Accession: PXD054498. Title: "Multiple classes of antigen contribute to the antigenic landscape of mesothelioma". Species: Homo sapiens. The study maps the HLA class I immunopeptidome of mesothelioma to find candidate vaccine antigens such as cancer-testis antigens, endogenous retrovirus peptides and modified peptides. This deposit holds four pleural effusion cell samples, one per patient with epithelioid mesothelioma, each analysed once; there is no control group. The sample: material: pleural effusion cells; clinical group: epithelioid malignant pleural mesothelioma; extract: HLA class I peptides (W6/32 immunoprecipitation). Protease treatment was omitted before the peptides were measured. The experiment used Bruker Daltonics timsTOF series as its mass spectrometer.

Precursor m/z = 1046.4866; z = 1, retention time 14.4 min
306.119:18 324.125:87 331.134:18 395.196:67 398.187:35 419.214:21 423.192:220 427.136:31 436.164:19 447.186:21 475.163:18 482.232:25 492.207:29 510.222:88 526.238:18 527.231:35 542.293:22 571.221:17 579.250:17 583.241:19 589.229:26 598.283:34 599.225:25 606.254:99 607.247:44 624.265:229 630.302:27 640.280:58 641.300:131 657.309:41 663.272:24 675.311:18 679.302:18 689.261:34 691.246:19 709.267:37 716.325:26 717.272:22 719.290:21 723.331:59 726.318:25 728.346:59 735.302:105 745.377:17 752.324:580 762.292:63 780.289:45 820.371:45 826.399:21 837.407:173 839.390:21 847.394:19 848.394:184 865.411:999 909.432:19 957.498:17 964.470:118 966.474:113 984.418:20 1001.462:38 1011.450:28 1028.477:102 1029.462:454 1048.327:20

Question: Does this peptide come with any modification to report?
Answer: The answer is no.

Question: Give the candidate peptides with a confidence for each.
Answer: HADVSNQLY
Estimated confidence: 99%

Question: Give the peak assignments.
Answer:
b8 865.411
b7 752.324
p-NH3 1029.462
b6 624.265
b4 423.192
b8-NH3 848.394
a8 837.407
b7-NH3 735.302
p-H2O 1028.477
b6-H2O 606.254
b5 510.222
b3 324.125
a4 395.196
y7-H2O 820.371
b6-NH3 607.247
b5-H2O 492.207
a5 482.232
y8 909.432
b8-H2O 847.394

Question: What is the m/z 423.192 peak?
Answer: Assignment for m/z 423.192: b4, i.e. the first 4 residues (HADV), charge 1+.

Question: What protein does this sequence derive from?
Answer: V-type proton ATPase subunit B, brain isoform (ATP6V1B2, P21281), residues 415 to 423.